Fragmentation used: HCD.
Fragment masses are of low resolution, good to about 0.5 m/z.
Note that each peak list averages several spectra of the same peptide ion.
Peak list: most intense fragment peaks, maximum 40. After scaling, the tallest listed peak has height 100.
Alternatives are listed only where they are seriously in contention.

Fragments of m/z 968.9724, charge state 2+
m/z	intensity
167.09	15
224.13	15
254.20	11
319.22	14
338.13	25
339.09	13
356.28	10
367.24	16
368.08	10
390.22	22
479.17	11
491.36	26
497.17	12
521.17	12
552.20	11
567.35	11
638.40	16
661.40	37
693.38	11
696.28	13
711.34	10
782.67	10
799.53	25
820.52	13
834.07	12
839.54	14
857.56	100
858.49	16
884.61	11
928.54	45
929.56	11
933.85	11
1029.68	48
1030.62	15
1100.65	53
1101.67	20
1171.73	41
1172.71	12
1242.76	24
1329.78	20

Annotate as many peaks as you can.
y3 at 319.22 | y4 at 390.22 | y5 at 491.36 | y7 at 661.40 | y9 at 857.56 | y10 at 928.54 | y11 at 1029.68 | y12 at 1100.65 | y13 at 1171.73 | y14 at 1242.76 | y15 at 1329.78 | y18++ at 799.53 | y9-H2O at 839.54 | y19-H3PO4++ at 834.07 | y9 13C at 858.49 | y10 13C at 929.56 | y11 13C at 1030.62 | y12 13C at 1101.67 | y13 13C at 1172.71

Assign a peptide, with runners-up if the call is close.
TAS[Phospho]PGNSAAATAPVGLTATAK, probable

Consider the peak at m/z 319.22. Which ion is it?
The peak at m/z 319.22 is assigned to y3, which represents the last 3 residues (TAK), charge 1+.

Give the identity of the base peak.
The peak at m/z 857.56 is assigned to y9, which represents the last 9 residues (PVGLTATAK), charge 1+.

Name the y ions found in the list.
y3, y4, y5, y7, y9, y10, y11, y12, y13, y14, y15 and y18.